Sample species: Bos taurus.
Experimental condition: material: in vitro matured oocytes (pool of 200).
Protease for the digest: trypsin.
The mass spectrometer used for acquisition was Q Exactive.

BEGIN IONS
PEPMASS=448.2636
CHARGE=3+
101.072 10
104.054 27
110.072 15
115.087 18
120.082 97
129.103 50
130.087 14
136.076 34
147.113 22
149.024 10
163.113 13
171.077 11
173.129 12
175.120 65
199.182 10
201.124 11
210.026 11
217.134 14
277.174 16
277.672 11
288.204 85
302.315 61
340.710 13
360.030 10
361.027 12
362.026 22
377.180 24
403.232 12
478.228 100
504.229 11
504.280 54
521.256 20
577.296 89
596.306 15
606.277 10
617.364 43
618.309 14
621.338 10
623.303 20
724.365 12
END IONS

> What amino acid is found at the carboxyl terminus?
It is arginine (R).

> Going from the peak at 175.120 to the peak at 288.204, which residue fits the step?
Between the peaks lies a gap of 113.084, matching leucine or isoleucine (L/I), for which the residue mass is 113.084.

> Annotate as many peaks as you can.
ion	m/z
y(1) +R	175.120
y(2) +L	288.204
y(3) +D	403.232
y(4) +T	504.280
y(5) +L	617.364
b(5)-NH3	596.306
a(1)	101.072

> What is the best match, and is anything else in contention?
{"QIKDQILTDLR": 0.99}

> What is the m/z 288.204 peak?
m/z 288.204: y(2), the last 2 residues (LR), charge 1+.

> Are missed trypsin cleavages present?
Missed sites: 1, after K3.

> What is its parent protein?
WASH complex subunit 5 (WASHC5, A0A3Q1MD22), residues 394 to 404.